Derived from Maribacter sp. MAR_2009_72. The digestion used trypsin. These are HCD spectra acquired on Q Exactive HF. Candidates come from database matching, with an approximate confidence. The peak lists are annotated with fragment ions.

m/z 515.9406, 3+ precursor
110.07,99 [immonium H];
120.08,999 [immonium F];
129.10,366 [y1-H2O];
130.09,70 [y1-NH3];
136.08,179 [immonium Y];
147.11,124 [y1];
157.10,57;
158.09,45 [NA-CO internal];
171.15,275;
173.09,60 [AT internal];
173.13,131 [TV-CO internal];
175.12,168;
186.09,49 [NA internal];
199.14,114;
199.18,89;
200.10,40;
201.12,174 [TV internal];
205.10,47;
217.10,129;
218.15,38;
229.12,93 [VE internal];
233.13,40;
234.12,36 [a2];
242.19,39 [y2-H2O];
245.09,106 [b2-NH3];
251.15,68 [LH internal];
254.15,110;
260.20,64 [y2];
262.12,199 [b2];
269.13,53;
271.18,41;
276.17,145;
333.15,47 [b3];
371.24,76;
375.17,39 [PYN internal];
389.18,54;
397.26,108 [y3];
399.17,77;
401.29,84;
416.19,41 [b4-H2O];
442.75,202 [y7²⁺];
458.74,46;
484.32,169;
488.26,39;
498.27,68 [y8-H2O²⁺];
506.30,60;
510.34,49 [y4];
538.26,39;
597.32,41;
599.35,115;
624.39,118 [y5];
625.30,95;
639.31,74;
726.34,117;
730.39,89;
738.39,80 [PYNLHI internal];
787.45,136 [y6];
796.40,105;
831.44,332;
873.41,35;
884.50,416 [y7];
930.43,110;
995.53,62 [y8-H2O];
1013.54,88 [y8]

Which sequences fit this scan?
FNATVEPYNLHIK
Assignment confidence: secure
Looks chimeric with: VGFSTFDTR/2 at m/z 515.25, with 157.10 -> b2, 175.12 -> y1, 276.17 -> y2, 538.26 -> y4, 639.31 -> b6, 726.34 -> y6, 873.41 -> y7, 930.43 -> y8